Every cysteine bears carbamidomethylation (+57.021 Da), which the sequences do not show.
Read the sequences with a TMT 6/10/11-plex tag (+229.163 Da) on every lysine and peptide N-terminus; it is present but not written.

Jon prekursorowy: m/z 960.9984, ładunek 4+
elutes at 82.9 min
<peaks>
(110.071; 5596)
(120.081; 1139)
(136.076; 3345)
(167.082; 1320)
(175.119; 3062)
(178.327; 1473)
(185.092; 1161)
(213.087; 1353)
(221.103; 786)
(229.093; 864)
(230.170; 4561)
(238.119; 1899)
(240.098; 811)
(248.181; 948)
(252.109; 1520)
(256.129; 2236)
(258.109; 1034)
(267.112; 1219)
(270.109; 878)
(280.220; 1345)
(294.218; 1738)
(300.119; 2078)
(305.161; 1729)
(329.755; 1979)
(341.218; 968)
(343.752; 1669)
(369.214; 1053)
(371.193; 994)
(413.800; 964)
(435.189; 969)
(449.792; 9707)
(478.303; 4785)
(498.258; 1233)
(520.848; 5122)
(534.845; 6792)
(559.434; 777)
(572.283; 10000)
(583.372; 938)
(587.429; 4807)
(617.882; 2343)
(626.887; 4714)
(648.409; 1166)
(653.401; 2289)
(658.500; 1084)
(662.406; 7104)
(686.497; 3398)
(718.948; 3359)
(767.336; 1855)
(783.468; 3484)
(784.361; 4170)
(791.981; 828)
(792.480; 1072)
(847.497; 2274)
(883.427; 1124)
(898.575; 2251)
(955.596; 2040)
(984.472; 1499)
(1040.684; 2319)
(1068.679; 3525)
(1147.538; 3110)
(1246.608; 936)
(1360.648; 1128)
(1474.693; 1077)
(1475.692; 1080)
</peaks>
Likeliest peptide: KVPDGLPSALEQLYMEHNNVYTVPDSYFR (0.99)
Chemical formula: C169[13C]8H268N40[15N]2O51S; Calculated mass: 3839.9598 Da; Mass error: +1.2 ppm; Intensity explained: 88%; Backbone bonds with an ion: 20 of 28; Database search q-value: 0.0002; Taxon: Homo sapiens; Order not shown by the fragments: P3-D4, L13-H17, P24-D25, S26-F28
Annotation: 110.071: imm H, 120.081: imm F, 136.076: imm Y, 167.082: PS-H2O internal, 175.119: y1, 185.092: PS internal, 213.087: PD internal, 229.093: NN internal, 230.170: tag ion, 238.119: PSA-H2O internal, 240.098: EQ-H2O internal, 252.109: HN internal, 256.129: PSA internal, 258.109: EQ internal, 270.109: PDG internal, 294.218: b1^2+, 300.119: PDS internal, 305.161: y2-NH3, 343.752: b2^2+, 369.214: LPSA internal, 371.193: LEQ internal, 449.792: b4^2+, 478.303: b5^2+, 498.258: PSALE internal, 534.845: b6^2+, 559.434: a1, 572.283: y4, 583.372: b7^2+, 587.429: b1, 617.882: b8-H2O^2+, 626.887: b8^2+, 653.401: b9-H2O^2+, 658.500: a2, 662.406: b9^2+, 686.497: b2, 718.948: b10^2+, 767.336: y6-NH3, 783.468: b11^2+, 784.361: y6, 847.497: b12^2+, 883.427: y7, 898.575: b4, 955.596: b5, 984.472: y8, 1040.684: a6, 1068.679: b6, 1147.538: y9, 1246.608: y10, 1360.648: y11, 1474.693: y12, 1475.692: y12 isotope

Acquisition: The sample comes from Homo sapiens. The study screens proteins in lower extremity arteries from patients with type 2 diabetes and from non-diabetic controls to find therapeutic targets for diabetic vascular complications. Three diabetic and three control artery samples, obtained at amputation, were labelled with a 6-plex TMT and measured together in repeated injections. Digestion protease: trypsin. Spectra were recorded on TripleTOF 5600 using HCD fragmentation.